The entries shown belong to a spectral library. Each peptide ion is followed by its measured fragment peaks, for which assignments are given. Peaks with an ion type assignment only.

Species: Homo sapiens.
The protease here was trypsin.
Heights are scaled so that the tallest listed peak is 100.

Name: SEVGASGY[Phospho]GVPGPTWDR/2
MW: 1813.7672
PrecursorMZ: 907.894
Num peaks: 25
355.156 3 b_4-H2O+
426.200 3 b_5-H2O+
476.225 2 y_3+
531.242 7 b_6+
570.248 3 b_7-H2O+
654.284 3 internal PGPTWD
674.323 2 y_5+
731.337 5 y_6+
750.320 10 y_14++
750.822 15 y_14++ isotope
799.862 9 y_15++
813.282 2 b_8-H2O+
828.406 100 y_7+
831.291 12 b_8+
864.367 3 y_16++
888.316 5 b_9+
898.881 11 p-H2O++
959.386 8 a_10+
969.380 12 b_10-H2O+
984.491 14 y_9+
987.382 63 b_10+
1084.443 3 b_11+
1284.541 3 y_11+
1371.566 5 y_12+
1372.567 8 y_12+ isotope
Certainty: secure, 99%

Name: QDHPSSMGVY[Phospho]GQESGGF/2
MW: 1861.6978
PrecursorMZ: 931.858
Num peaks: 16
223.112 24 y_2+
367.160 44 y_4+
496.201 29 y_5+
652.275 16 b_6+
684.267 25 b_12++
748.772 100 b_13++
792.295 97 b_14++
840.806 24 b_16-NH3++
849.316 38 b_16++
922.369 45 b_9-NH3+
923.337 17 p-NH3++
939.394 18 b_9+
1165.405 16 b_10-NH3+
1182.444 22 b_10+
1298.454 19 y_12+
1349.509 22 b_12-H2O+
Certainty: secure, 99%

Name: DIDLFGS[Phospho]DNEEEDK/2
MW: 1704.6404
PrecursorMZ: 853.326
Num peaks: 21
344.143 88 b_3+
373.171 13 y_3-H2O+
457.228 82 b_4+
604.300 26 b_5+
649.265 17 y_5+
681.751 37 y_11++
690.287 29 y_12-H3PO4++
730.763 13 y_12-NH3++
731.270 15 y_12-NH3++ isotope
739.273 24 y_12++
739.780 27 y_12++ isotope
763.308 14 y_6+
795.820 25 y_13++
804.339 17 p-H3PO4++
844.325 13 p-H2O++
1004.378 39 y_9-H3PO4+
1045.342 21 y_8+
1084.359 14 y_9-H2O+
1102.352 100 y_9+
1151.443 14 y_10-H3PO4+
1249.419 41 y_10+
Certainty: secure, 99%